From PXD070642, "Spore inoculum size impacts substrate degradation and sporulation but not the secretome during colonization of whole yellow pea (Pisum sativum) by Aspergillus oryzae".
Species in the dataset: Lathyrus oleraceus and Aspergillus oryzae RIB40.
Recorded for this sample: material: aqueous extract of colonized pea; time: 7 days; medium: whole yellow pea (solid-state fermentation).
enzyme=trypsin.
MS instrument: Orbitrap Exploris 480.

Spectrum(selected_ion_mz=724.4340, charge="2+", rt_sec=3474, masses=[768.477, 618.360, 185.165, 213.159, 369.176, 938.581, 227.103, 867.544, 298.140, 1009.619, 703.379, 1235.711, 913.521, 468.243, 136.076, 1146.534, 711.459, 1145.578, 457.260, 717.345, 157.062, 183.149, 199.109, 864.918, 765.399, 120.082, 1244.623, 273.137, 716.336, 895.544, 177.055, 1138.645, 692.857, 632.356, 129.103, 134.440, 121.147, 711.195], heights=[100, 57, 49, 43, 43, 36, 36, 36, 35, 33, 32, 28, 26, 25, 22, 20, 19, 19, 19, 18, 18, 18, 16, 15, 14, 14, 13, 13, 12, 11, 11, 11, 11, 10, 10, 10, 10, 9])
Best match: IVPEAAVGGPIAVVR
Match confidence: 99%
Modified residues: none | Monoisotopic mass: 1446.8558 Da | Precursor error: -1.7 ppm | Bond coverage: 7 of 14 | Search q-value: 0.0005 | Source protein: dihydroxy-acid dehydratase (AO090009000414, Q2UU88) | Position in protein: 533-547 | Peptide ends: one end was not made by the enzyme | Stretches of unproven order: I1-V2, G9-R15
Ions assigned: y7 = 711.459, y8 = 768.477, y9 = 867.544, y10 = 938.581, y11 = 1009.619, y12 = 1138.645, y13 = 1235.711, y13²⁺ = 618.360, b2 = 213.159, a2 = 185.165, int(PE-CO) = 199.109, int(PE) = 227.103, int(PEA) = 298.140, int(PEAA) = 369.176, int(PEAAV) = 468.243